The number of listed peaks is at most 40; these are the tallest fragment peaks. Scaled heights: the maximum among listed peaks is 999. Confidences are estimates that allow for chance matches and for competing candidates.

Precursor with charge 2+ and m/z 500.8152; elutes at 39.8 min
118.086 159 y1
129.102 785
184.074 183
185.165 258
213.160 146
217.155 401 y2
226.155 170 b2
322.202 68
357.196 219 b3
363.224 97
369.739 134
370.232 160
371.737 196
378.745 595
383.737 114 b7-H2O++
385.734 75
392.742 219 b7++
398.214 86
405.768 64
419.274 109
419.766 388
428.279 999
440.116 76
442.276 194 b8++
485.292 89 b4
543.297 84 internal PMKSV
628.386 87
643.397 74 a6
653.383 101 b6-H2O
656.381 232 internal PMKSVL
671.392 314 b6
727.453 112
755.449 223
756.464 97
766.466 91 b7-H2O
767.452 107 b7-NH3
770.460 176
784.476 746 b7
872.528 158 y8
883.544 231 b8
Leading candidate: KPMKSVLVV
How sure: near certain, 99%
Precursor error: +0.8 ppm | Backbone bonds with an ion: 7 of 8 | From protein: C-C chemokine receptor type 7 (CCR7, P32248) | Residues: 5-13 | Taxon: Homo sapiens | Neutral mass: 999.616 Da | Order not fixed by the main ion series: S5-V6

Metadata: Sample source (organism): Homo sapiens. Conditions of this sample: clinical group: metastatic ovarian cancer; extract: HLA class I immunopeptidome. These are peptides measured without any protease digest. The spectra come from Orbitrap Eclipse, and fragmentation was by HCD.